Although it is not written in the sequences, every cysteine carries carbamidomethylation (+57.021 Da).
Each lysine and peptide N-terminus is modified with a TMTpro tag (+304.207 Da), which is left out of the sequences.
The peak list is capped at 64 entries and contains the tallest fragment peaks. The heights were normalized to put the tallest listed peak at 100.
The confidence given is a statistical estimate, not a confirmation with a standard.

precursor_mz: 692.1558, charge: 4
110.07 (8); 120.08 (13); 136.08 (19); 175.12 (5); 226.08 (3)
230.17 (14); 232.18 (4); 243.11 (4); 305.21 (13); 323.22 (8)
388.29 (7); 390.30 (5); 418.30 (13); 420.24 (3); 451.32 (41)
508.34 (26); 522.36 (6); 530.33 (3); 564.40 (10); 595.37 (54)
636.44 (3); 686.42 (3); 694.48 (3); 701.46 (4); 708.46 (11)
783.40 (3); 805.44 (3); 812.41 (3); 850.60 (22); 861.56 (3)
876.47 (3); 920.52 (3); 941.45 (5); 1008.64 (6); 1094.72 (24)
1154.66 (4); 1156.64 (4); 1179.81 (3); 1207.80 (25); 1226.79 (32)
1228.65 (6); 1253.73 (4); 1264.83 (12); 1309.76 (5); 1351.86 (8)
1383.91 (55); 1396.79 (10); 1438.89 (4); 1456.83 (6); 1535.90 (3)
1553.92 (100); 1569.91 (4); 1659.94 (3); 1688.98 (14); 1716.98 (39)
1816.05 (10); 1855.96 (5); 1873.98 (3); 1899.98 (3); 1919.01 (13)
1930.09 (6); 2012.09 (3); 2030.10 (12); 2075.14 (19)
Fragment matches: 120.08 -> immonium F | 136.08 -> immonium Y | 243.11 -> internal NQ | 305.21 -> whole tag | 390.30 -> a1+ | 418.30 -> b1+ | 451.32 -> y1+ | 508.34 -> y2+ | 595.37 -> y3+ | 708.46 -> y4+ | 850.60 -> b2+ | 1094.72 -> b4+ | 1179.81 -> a5+ | 1207.80 -> b5+ | 1264.83 -> b6+ | 1351.86 -> b7+ | 1438.89 -> b8+ | 1535.90 -> b9-H2O+ | 1553.92 -> b9+ | 1688.98 -> a10+ | 1716.98 -> b10+ | 1816.05 -> b11+ | 1930.09 -> b12+
ID: LKPFLGSSDYVNQISGK (99%)
Modifications: only the fixed ones; Molecular formula: C108[13C]21H208N24[15N]6O35; Calculated mass: 2764.5945 Da; Explained intensity: 60%; Taxon: Mus musculus; Order not fixed by the main ion series: P3-F4

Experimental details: The sample material stems from Mus musculus. Sample conditions: material: chondrocytes; extract: total protein (unenriched); fraction: 01. Proteins were cut into peptides with trypsin. Spectra were acquired on Orbitrap Fusion Lumos.